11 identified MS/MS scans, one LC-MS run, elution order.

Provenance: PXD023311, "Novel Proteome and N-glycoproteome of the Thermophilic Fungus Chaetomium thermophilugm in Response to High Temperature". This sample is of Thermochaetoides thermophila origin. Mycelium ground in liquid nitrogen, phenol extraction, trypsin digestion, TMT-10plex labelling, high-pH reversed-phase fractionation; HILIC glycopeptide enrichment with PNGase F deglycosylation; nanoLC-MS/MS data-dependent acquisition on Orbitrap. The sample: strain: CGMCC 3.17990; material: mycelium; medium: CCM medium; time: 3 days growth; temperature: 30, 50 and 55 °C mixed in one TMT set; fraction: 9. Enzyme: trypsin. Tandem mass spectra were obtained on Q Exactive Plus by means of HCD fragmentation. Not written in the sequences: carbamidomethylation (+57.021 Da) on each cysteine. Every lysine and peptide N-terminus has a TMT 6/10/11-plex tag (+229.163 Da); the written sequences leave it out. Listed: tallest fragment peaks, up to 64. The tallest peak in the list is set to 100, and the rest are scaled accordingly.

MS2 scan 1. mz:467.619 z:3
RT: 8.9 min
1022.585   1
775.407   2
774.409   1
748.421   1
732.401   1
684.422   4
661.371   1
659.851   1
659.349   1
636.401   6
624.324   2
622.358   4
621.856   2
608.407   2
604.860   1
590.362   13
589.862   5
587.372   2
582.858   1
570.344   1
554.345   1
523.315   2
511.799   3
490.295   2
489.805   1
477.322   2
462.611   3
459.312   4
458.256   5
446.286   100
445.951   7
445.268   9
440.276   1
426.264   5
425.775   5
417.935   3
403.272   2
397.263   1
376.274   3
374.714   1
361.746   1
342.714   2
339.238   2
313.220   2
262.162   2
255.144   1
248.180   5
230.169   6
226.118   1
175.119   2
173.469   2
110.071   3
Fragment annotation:
m/z 230.169: whole tag
m/z 262.162: y2(2+)
m/z 342.714: y4-CH4SO(2+)
m/z 374.714: y4(2+)
m/z 376.274: y1
m/z 426.264: b2-NH3
m/z 446.286: parent-CH4SO(3+)
m/z 459.312: y2-CH4SO
m/z 523.315: y2
m/z 587.372: y3-CH4SO
m/z 636.401: b4-NH3
m/z 684.422: y4-CH4SO
m/z 748.421: y4
Proposed peptide: GRPLPQM[Oxidation]K (90%)
Elemental formula: C56[13C]8H111N15[15N]2O15S
Cleavages seen: 3 of 7

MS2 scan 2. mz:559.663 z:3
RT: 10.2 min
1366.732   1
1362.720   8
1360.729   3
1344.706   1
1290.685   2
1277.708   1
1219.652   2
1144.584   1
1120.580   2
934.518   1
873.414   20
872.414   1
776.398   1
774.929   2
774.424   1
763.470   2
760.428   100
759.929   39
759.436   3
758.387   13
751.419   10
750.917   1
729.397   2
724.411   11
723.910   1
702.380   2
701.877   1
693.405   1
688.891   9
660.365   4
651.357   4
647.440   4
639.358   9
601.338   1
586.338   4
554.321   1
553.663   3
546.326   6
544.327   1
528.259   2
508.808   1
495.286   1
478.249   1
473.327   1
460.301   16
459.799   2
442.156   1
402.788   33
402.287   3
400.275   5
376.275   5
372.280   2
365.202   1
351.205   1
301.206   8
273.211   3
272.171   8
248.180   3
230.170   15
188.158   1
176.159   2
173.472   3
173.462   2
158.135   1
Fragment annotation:
m/z 230.170: whole tag
m/z 273.211: a1
m/z 301.206: b1
m/z 372.280: a2
m/z 376.275: y1
m/z 400.275: b2
m/z 402.788: y3(2+)
m/z 460.301: y4(2+)
m/z 508.808: y5-H2O(2+)
m/z 544.327: internal DAK
m/z 546.326: y6(2+)
m/z 553.663: parent-H2O(3+)
m/z 586.338: b4
m/z 639.358: y8(2+)
m/z 651.357: b9(2+)
m/z 688.891: y9(2+)
m/z 758.387: b6
m/z 873.414: b7
m/z 1277.708: y8
Proposed peptide: AVGEGDDAKK (99%)
Elemental formula: C64[13C]12H128N15[15N]3O23
Cleavages seen: 6 of 9

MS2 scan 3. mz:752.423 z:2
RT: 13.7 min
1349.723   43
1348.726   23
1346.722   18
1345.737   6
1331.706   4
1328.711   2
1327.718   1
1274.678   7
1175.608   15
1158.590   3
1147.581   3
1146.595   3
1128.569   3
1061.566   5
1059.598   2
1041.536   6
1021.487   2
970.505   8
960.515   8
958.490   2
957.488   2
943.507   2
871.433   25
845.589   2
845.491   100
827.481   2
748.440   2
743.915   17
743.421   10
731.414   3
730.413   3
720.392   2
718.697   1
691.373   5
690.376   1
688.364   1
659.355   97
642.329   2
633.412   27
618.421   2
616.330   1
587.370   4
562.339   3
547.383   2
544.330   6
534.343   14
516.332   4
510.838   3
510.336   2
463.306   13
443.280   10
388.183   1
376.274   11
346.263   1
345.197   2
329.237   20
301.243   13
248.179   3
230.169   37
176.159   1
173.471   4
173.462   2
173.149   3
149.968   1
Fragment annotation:
m/z 230.169: whole tag
m/z 301.243: a1
m/z 329.237: b1
m/z 376.274: y1
m/z 443.280: b2
m/z 463.306: y2
m/z 516.332: a3
m/z 534.343: y3
m/z 544.330: b3
m/z 633.412: y4
m/z 642.329: b4-NH3
m/z 659.355: b4
m/z 731.414: y5-NH3
m/z 743.421: parent-H2O(2+)
m/z 743.915: parent-NH3(2+)
m/z 748.440: y5
m/z 827.481: y6-H2O
m/z 845.491: y6
m/z 871.433: b6
m/z 960.515: y7
m/z 970.505: b7
m/z 1041.536: b8
m/z 1061.566: y8
m/z 1128.569: b9
m/z 1158.590: y9-NH3
m/z 1175.608: y9
Proposed peptide: VNTDPDVASK (99%)
Elemental formula: C59[13C]8H112N14[15N]2O22
Cleavages seen: 9 of 9

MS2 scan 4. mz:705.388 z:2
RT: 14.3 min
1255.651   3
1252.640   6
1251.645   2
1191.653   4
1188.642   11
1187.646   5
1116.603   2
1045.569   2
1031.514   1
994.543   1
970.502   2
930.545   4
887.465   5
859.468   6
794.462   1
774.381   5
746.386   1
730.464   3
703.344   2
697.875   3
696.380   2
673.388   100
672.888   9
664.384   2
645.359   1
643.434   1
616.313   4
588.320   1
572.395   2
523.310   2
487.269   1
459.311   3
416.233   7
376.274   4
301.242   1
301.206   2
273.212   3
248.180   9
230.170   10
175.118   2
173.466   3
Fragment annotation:
m/z 230.170: whole tag
m/z 273.212: a1
m/z 301.206: b1
m/z 376.274: y1
m/z 416.233: b2
m/z 459.311: y2-CH4SO
m/z 487.269: b3
m/z 523.310: y2
m/z 572.395: y3-CH4SO
m/z 588.320: a4
m/z 616.313: b4
m/z 643.434: y4-CH4SO
m/z 673.388: parent-CH4SO(2+)
m/z 696.380: parent-H2O(2+)
m/z 703.344: b5
m/z 730.464: y5-CH4SO
m/z 746.386: a6
m/z 774.381: b6
m/z 794.462: y5
m/z 859.468: a7
m/z 887.465: b7
m/z 930.545: y7-CH4SO
m/z 970.502: b8-CH4SO
m/z 994.543: y7
m/z 1045.569: y8-CH4SO
Proposed peptide: ADAESAIM[Oxidation]K (99%)
Elemental formula: C54[13C]8H106N12[15N]2O20S
Cleavages seen: 8 of 8

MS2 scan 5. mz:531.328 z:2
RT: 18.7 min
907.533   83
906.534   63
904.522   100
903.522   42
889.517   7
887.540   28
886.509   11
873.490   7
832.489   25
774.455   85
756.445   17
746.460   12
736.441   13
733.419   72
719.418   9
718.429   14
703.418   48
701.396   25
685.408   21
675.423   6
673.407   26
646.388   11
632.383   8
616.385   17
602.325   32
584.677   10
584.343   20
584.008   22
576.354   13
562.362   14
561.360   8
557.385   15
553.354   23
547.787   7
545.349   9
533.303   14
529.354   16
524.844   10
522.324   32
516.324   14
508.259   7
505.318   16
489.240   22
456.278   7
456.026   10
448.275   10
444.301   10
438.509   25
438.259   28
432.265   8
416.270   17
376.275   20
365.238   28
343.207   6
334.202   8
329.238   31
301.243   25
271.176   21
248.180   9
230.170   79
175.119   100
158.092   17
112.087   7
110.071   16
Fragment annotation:
m/z 112.087: imm R-NH3
m/z 158.092: y1-NH3
m/z 175.119: y1
m/z 230.170: whole tag
m/z 271.176: y2-NH3
m/z 301.243: a1
m/z 329.238: b1
m/z 416.270: b2
m/z 522.324: parent-H2O(2+)
m/z 529.354: b3
m/z 533.303: y5
m/z 616.385: b4
m/z 646.388: y6
m/z 675.423: a5
m/z 685.408: b5-H2O
m/z 703.418: b5
m/z 733.419: y7
m/z 746.460: a6
m/z 756.445: b6-H2O
m/z 774.455: b6
m/z 887.540: b7
Proposed peptide: VSISSALR (99%)
Elemental formula: C43[13C]4H85N12[15N]O14
Cleavages seen: 7 of 7

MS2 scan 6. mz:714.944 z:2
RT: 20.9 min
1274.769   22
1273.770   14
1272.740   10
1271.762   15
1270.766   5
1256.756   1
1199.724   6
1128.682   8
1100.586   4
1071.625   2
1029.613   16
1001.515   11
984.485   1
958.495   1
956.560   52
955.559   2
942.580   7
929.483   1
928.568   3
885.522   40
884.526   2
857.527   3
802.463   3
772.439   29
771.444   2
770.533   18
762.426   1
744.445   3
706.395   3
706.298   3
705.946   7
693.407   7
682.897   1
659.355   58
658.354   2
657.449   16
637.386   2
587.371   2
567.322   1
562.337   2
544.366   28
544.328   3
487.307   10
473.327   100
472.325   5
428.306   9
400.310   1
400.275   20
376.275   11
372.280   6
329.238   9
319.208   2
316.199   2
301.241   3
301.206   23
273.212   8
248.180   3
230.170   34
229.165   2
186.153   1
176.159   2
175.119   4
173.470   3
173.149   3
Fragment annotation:
m/z 230.170: whole tag
m/z 273.212: a1
m/z 301.206: b1
m/z 372.280: a2
m/z 376.275: y1
m/z 400.275: b2
m/z 473.327: y2
m/z 487.307: b3
m/z 544.328: b4
m/z 544.366: y3
m/z 657.449: y4
m/z 659.355: b5
m/z 744.445: a6
m/z 770.533: y5
m/z 772.439: b6
m/z 857.527: a7
m/z 885.522: b7
m/z 928.568: a8
m/z 942.580: y7
m/z 956.560: b8
m/z 1029.613: y8
m/z 1128.682: y9
Proposed peptide: AVSGDILAPK (99%)
Elemental formula: C59[13C]8H115N13[15N]2O18
Cleavages seen: 9 of 9

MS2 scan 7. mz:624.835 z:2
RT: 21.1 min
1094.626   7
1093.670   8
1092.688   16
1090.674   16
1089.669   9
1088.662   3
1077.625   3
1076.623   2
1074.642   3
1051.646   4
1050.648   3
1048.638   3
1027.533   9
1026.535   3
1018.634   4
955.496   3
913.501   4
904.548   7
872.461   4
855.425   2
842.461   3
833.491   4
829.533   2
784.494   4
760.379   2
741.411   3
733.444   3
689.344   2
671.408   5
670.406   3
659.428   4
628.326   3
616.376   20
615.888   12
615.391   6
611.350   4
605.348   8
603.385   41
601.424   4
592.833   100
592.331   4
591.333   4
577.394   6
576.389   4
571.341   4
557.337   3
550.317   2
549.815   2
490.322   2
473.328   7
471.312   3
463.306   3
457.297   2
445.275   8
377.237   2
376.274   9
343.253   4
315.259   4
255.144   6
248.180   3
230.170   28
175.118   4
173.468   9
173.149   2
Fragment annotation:
m/z 175.118: y1
m/z 230.170: whole tag
m/z 255.144: y2-NH3
m/z 557.337: y5
m/z 592.833: parent-CH4SO(2+)
m/z 628.326: b3-CH4SO
m/z 741.411: b4-CH4SO
m/z 842.461: b5-CH4SO
m/z 855.425: y7-NH3
m/z 872.461: y7
m/z 913.501: b6-CH4SO
Proposed peptide: M[Oxidation]WELTAPR (90%)
Elemental formula: C53[13C]4H90N13[15N]O15S
Cleavages seen: 3 of 7

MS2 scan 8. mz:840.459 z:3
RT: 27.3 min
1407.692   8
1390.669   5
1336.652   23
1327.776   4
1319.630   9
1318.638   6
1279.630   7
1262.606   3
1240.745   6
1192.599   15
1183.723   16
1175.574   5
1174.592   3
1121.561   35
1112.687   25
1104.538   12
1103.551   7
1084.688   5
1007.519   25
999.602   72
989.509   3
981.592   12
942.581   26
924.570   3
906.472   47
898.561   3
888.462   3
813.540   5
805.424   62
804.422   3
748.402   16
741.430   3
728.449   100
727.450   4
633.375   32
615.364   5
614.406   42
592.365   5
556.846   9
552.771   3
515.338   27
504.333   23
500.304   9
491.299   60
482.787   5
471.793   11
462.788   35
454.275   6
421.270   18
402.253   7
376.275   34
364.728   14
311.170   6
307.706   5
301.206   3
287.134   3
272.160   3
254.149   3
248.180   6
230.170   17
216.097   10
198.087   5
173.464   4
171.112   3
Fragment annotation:
m/z 171.112: internal GL
m/z 198.087: internal NT-H2O
m/z 216.097: internal NT
m/z 230.170: whole tag
m/z 254.149: internal LTG-H2O
m/z 272.160: internal LTG
m/z 287.134: internal ANT
m/z 301.206: b1
m/z 376.275: y1
m/z 402.253: b2
m/z 504.333: y2
m/z 515.338: b3
m/z 552.771: y8-NH3(2+)
m/z 614.406: b4
m/z 615.364: y3-H2O
m/z 633.375: y3
m/z 728.449: b5
m/z 748.402: y4
m/z 805.424: y5
m/z 888.462: y6-H2O
m/z 906.472: y6
m/z 924.570: b7-H2O
m/z 942.581: b7
m/z 981.592: b8-H2O
m/z 989.509: y7-H2O
m/z 999.602: b8
m/z 1007.519: y7
m/z 1084.688: a9
m/z 1103.551: y8-H2O
m/z 1104.538: y8-NH3
m/z 1112.687: b9
m/z 1121.561: y8
m/z 1174.592: y9-H2O
m/z 1175.574: y9-NH3
m/z 1183.723: b10
m/z 1192.599: y9
m/z 1240.745: b11
m/z 1262.606: y10-NH3
m/z 1279.630: y10
m/z 1318.638: y11-H2O
m/z 1319.630: y11-NH3
m/z 1327.776: b12
m/z 1336.652: y11
m/z 1390.669: y12-NH3
m/z 1407.692: y12
Proposed peptide: ATLVNLTGLAGSANTTGDEQK (99%)
Elemental formula: C101[13C]8H185N27[15N]2O38
Cleavages seen: 19 of 20

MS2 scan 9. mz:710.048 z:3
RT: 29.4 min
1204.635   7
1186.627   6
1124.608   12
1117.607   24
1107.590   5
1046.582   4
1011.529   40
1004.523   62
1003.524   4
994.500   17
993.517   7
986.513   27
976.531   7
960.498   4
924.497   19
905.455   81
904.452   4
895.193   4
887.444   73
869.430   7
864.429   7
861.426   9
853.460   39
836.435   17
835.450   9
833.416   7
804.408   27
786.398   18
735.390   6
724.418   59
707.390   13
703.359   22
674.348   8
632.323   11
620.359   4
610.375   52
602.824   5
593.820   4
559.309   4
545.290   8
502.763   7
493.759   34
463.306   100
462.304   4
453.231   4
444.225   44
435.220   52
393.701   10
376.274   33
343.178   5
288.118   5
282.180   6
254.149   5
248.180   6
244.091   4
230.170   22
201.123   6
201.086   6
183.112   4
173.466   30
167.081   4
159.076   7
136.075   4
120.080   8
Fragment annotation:
m/z 120.080: imm F
m/z 159.076: internal SA
m/z 183.112: internal TV-H2O
m/z 201.086: internal AE
m/z 201.123: internal TV
m/z 230.170: whole tag
m/z 244.091: internal EN
m/z 288.118: internal ESA
m/z 376.274: y1
m/z 463.306: y2
m/z 545.290: b2
m/z 610.375: y3
m/z 632.323: b3
m/z 703.359: b4
m/z 707.390: y4-NH3
m/z 724.418: y4
m/z 786.398: b5-H2O
m/z 804.408: b5
m/z 835.450: y5-H2O
m/z 836.435: y5-NH3
m/z 853.460: y5
m/z 887.444: b6-H2O
m/z 905.455: b6
m/z 924.497: y6
m/z 976.531: a7
m/z 986.513: b7-H2O
m/z 993.517: y7-H2O
m/z 994.500: y7-NH3
m/z 1004.523: b7
m/z 1011.529: y7
m/z 1107.590: y8-NH3
m/z 1117.607: b8
m/z 1124.608: y8
m/z 1186.627: b9-H2O
m/z 1204.635: b9
Proposed peptide: WESATTVLSAENFSK (99%)
Elemental formula: C90[13C]8H152N20[15N]2O30
Cleavages seen: 13 of 14

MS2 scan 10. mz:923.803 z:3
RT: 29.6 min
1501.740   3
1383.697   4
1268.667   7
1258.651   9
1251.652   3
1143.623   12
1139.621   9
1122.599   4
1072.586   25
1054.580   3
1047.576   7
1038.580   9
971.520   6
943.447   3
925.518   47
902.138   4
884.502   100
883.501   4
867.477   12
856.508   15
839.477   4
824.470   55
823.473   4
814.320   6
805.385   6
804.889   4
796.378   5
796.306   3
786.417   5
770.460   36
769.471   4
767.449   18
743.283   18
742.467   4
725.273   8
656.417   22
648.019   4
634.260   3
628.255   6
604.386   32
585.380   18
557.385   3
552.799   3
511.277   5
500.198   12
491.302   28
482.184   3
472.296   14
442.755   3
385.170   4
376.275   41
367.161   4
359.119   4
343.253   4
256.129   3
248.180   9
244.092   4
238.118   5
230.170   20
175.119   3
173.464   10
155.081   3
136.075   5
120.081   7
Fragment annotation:
m/z 120.081: imm F
m/z 136.075: imm Y
m/z 155.081: internal PG
m/z 230.170: whole tag
m/z 238.118: internal PGT-H2O
m/z 244.092: internal DQ
m/z 256.129: internal PGT
m/z 343.253: b1
m/z 359.119: internal DQD
m/z 376.275: y1
m/z 385.170: internal PGTE
m/z 472.296: b2
m/z 491.302: y2
m/z 500.198: internal PGTED
m/z 557.385: a3
m/z 585.380: b3
m/z 604.386: y3
m/z 628.255: internal PGTEDQ
m/z 656.417: b4
m/z 742.467: a5
m/z 767.449: y4
m/z 770.460: b5
m/z 824.470: y5
m/z 856.508: a6
m/z 867.477: b6-NH3
m/z 884.502: b6
m/z 925.518: y6
m/z 943.447: y15(2+)
m/z 1038.580: b8
m/z 1054.580: y7-H2O
m/z 1072.586: y7
m/z 1122.599: b9-NH3
m/z 1139.621: b9
m/z 1143.623: y8
m/z 1258.651: y9
m/z 1268.667: b10
m/z 1383.697: b11
m/z 1501.740: y11
Proposed peptide: LEIANNPGTEDQDAFTGYLDK (99%)
Elemental formula: C116[13C]8H191N27[15N]2O42
Cleavages seen: 19 of 20

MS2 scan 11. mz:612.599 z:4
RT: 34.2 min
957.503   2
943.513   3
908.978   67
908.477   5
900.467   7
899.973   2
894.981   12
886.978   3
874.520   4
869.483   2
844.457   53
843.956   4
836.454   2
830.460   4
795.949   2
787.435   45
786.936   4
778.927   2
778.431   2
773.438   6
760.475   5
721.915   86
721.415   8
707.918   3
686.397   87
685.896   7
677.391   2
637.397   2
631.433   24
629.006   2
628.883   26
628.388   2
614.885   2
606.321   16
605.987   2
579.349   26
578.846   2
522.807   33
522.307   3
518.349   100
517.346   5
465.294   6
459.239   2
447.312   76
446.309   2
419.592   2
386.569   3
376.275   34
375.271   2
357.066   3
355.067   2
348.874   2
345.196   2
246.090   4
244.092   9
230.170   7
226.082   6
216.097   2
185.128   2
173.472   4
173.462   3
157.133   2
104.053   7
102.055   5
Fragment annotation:
m/z 102.055: imm E
m/z 104.053: imm M
m/z 157.133: internal LA-CO
m/z 185.128: internal LA
m/z 216.097: internal NE-CO
m/z 226.082: internal NE-H2O
m/z 230.170: whole tag
m/z 244.092: internal NE
m/z 246.090: internal MN
m/z 345.196: b1
m/z 376.275: y1
m/z 447.312: y2
m/z 459.239: b2
m/z 465.294: b4(2+)
m/z 518.349: y3
m/z 522.807: b5(2+)
m/z 579.349: b6(2+)
m/z 628.883: b7(2+)
m/z 631.433: y4
m/z 677.391: b8-H2O(2+)
m/z 686.397: b8(2+)
m/z 721.915: b9(2+)
m/z 760.475: y5
m/z 778.431: b10-H2O(2+)
m/z 778.927: b10-NH3(2+)
m/z 787.435: b10(2+)
m/z 844.457: b11(2+)
m/z 874.520: y6
m/z 899.973: b12-H2O(2+)
m/z 900.467: b12-NH3(2+)
m/z 908.978: b12(2+)
Proposed peptide: DNLKDLVDAMNELAAK (99%)
Elemental formula: C98[13C]12H186N23[15N]3O33S
Cleavages seen: 14 of 15